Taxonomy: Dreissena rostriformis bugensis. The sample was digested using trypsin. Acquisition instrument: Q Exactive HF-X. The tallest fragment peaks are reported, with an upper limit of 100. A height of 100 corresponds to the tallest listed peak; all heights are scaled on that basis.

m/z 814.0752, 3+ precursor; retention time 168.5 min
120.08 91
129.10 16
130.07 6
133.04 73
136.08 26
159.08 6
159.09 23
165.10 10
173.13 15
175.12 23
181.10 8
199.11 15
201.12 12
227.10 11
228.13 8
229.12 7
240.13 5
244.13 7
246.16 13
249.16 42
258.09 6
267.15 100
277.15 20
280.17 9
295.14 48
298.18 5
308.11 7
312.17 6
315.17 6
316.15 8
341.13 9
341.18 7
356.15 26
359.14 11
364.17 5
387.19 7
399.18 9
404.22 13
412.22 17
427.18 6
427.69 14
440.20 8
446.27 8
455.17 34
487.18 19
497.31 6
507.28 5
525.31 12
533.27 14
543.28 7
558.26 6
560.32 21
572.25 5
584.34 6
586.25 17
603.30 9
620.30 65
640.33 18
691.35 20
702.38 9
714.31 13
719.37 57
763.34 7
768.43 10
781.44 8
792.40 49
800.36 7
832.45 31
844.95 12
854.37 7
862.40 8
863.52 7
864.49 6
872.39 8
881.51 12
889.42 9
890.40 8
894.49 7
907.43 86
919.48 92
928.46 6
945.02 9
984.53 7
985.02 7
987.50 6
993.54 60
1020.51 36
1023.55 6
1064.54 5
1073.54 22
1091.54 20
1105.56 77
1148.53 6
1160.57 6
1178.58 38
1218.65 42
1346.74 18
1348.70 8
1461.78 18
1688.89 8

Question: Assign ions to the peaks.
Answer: y1 at 175.12, y3 at 404.22, y4 at 533.27, y5 at 620.30, y6 at 719.37, y7 at 832.45, y8 at 919.48, y9 at 1105.56, y10 at 1218.65, y11 at 1346.74, y12 at 1461.78, y14 at 1688.89, y14 2+ at 844.95, y15 2+ at 894.49, y16 2+ at 945.02, y17 2+ at 993.54, y18 2+ at 1073.54, b2 at 295.14, b3 at 455.17, y17-H2O 2+ at 984.53, y17-NH3 2+ at 985.02, y18-H2O 2+ at 1064.54, a2 at 267.15, a3 at 427.18, internal TV-CO at 173.13, internal PT-H2O at 181.10, internal PT at 199.11, internal TV at 201.12, internal NL at 228.13, internal LD at 229.12, internal DK at 244.13, internal C(cam)P at 258.09, internal PTV-H2O at 280.17, internal PTV at 298.18, internal FC(cam) at 308.11, internal TVN at 315.17, internal VSE at 316.15, internal C(cam)PT-H2O at 341.13, internal C(cam)PT at 359.14, internal PTVN at 412.22, internal PTVNL at 525.31, internal PTVNLD at 640.33, F immonium at 120.08, C(cam) immonium at 133.04, W immonium at 159.09

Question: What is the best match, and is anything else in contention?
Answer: FFC(cam)PTVNLDKLWSLVSEQTR, 90%

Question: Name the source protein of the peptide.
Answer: Large ribosomal subunit protein uL15 (DPMN_008500, A0A9D4RZA9, Dreissena polymorpha), residues 68 to 87.

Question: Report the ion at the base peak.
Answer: m/z 267.15 corresponds to a2, i.e. the first 2 residues (FF), charge 1+, minus CO.